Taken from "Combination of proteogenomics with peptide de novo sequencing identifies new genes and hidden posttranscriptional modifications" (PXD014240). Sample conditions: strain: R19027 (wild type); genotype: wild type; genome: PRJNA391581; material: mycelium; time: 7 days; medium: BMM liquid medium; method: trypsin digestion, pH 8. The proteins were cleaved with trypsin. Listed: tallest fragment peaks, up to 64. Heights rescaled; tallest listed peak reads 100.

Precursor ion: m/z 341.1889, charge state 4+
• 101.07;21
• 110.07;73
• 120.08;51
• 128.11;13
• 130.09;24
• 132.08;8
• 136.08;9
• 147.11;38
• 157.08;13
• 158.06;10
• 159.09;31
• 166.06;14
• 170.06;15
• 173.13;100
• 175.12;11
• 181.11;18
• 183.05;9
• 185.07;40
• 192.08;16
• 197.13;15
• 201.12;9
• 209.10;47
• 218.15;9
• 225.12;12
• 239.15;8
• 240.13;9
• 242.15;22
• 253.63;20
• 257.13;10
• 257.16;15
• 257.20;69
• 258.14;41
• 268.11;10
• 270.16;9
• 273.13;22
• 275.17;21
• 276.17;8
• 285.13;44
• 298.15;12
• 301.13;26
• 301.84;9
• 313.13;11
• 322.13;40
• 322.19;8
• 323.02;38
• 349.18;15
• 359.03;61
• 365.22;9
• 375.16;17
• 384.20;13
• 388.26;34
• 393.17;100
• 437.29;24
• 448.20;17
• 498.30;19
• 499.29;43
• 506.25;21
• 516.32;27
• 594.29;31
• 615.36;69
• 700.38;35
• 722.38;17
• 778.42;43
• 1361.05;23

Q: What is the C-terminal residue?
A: That is arginine (R).

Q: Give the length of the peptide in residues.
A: 11 amino acid residues.

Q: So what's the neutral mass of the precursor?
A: In daltons, 1360.726, from (m/z − 1.00728) × 4.

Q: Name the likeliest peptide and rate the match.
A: SIVFHYPNKTR, 0.99

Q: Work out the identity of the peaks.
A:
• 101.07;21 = ?
• 110.07;73 = Imm-H
• 120.08;51 = Imm-F
• 128.11;13 = ?
• 130.09;24 = ?
• 132.08;8 = ?
• 136.08;9 = Imm-Y
• 147.11;38 = ?
• 157.08;13 = ?
• 158.06;10 = ?
• 159.09;31 = ?
• 166.06;14 = ?
• 170.06;15 = ?
• 173.13;100 = a2
• 175.12;11 = y1
• 181.11;18 = ?
• 183.05;9 = ?
• 185.07;40 = ?
• 192.08;16 = ?
• 197.13;15 = ?
• 201.12;9 = b2
• 209.10;47 = ?
• 218.15;9 = ?
• 225.12;12 = ?
• 239.15;8 = ?
• 240.13;9 = ?
• 242.15;22 = ?
• 253.63;20 = ?
• 257.13;10 = ?
• 257.16;15 = ?
• 257.20;69 = ?
• 258.14;41 = ?
• 268.11;10 = ?
• 270.16;9 = ?
• 273.13;22 = ?
• 275.17;21 = ?
• 276.17;8 = y2
• 285.13;44 = ?
• 298.15;12 = ?
• 301.13;26 = ?
• 301.84;9 = ?
• 313.13;11 = ?
• 322.13;40 = ?
• 322.19;8 = ?
• 323.02;38 = ?
• 349.18;15 = ?
• 359.03;61 = ?
• 365.22;9 = ?
• 375.16;17 = ?
• 384.20;13 = VFH internal
• 388.26;34 = ?
• 393.17;100 = ?
• 437.29;24 = ?
• 448.20;17 = FHY internal
• 498.30;19 = ?
• 499.29;43 = ?
• 506.25;21 = ?
• 516.32;27 = ?
• 594.29;31 = ?
• 615.36;69 = y5
• 700.38;35 = ?
• 722.38;17 = ?
• 778.42;43 = y6
• 1361.05;23 = ?

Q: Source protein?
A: superoxide dismutase (SMACR_00396, A0A8S8ZVL3), residues 162 to 172.

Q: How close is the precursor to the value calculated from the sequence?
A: Theory gives m/z 341.1886; the error is then +1.0 ppm.

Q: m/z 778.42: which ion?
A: Ion: y6. m/z: 778.42. Corresponds to the last 6 residues (YPNKTR), charge 1+.